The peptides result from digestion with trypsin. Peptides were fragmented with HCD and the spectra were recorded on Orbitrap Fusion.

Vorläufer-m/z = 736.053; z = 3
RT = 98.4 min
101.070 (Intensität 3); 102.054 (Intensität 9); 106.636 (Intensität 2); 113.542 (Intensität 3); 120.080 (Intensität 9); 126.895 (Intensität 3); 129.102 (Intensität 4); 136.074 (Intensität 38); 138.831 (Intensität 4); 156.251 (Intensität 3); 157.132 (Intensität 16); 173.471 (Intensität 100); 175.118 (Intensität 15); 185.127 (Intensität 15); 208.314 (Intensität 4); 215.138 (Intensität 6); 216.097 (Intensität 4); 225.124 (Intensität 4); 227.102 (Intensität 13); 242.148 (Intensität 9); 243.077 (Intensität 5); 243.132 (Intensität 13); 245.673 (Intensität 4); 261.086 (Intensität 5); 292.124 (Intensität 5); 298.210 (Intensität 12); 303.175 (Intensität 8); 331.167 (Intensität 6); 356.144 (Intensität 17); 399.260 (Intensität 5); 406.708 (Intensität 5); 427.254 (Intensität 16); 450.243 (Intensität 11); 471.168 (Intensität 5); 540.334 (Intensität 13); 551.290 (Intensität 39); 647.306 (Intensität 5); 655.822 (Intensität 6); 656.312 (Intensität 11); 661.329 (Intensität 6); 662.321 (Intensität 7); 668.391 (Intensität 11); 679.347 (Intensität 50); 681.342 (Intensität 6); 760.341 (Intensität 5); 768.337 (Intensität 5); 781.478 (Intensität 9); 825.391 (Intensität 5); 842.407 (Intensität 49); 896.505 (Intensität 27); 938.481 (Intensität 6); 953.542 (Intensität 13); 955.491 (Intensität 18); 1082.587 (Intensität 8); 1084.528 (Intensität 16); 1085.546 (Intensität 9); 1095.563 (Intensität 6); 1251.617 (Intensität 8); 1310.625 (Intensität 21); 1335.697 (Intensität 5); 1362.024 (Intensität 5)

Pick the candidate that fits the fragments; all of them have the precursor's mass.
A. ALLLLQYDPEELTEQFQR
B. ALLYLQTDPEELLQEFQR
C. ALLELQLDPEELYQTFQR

C

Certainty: very strong
Peak labels: 101.070 is Q immonium; 102.054 is E immonium; 120.080 is F immonium; 136.074 is Y immonium; 157.132 is a2; 175.118 is y1; 185.127 is b2; 215.138 is internal LE-CO; 227.102 is internal PE; 242.148 is internal LQ; 243.132 is internal LE; 292.124 is internal YQ; 298.210 is b3; 303.175 is y2; 331.167 is y5-H2O^2; 356.144 is internal PEE; 427.254 is b4; 450.243 is y3; 471.168 is internal DPEE; 540.334 is b5; 551.290 is y4; 647.306 is y10-NH3^2; 655.822 is y10^2; 661.329 is y5-H2O; 662.321 is y5-NH3; 668.391 is b6; 679.347 is y5; 760.341 is internal PEELYQ; 781.478 is b7; 825.391 is y6-NH3; 842.407 is y6; 896.505 is b8; 955.491 is y7; 1084.528 is y8; 1310.625 is y10